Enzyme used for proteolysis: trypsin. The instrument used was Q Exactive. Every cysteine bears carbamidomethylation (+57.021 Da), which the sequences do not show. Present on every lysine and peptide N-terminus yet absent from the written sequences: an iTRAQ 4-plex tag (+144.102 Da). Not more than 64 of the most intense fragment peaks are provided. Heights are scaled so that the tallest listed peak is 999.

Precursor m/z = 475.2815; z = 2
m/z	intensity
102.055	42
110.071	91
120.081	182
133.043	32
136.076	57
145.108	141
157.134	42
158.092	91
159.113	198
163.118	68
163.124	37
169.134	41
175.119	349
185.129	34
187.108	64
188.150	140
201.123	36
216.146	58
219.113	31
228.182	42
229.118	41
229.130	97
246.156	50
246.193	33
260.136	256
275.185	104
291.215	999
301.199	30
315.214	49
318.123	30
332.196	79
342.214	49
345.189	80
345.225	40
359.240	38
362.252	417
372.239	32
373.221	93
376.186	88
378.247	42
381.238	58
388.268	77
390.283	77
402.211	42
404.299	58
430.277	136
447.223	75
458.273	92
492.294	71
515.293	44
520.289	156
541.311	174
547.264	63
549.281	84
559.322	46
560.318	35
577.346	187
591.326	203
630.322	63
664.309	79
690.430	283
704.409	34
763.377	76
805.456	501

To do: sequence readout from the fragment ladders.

Given a precursor m/z of 475.2815 and a charge of 2+, the neutral mass equals 948.548 Da.

y fragments, read from the C-terminus, starting with one water and one proton (19.018):
y1 175.119: +156.101 = R
y2 246.156: +71.037 = A
y3 359.240: +113.084 = L/I
y4 430.277: +71.037 = A
y5 577.346: +147.069 = F
y6 690.430: +113.084 = L/I
Subtract the last y ion from the whole peptide (MH+): 259.13 = D with the terminal +144.10

The b series goes from the N-terminus, and its starting value is a proton (1.007):
b1 260.136: +259.129 = D with the terminal +144.10
b2 373.221: +113.085 = L/I
b3 520.289: +147.068 = F
b4 591.326: +71.037 = A
b5 704.409: +113.083 = L/I
From the final b ion to the whole peptide (MH+ minus water): 227.14 = a gap that could be A + R, or L/I + N, or Q + V

Peptide matched to the spectrum: DLFALAR, computed mass 948.551 Da. The masses do not tell L from I, so that choice is not read from the ladders.

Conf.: very high, 99%
Explained peaks:
120.081,Imm-F
145.108,cleaved tag
158.092,y1-NH3
175.119,y1
229.130,y2-NH3
246.156,y2
260.136,b1
332.196,int LFA
342.214,y3-NH3
345.225,a2
359.240,y3
373.221,b2
430.277,y4
492.294,a3
520.289,b3
560.318,y5-NH3
577.346,y5
591.326,b4
690.430,y6
704.409,b5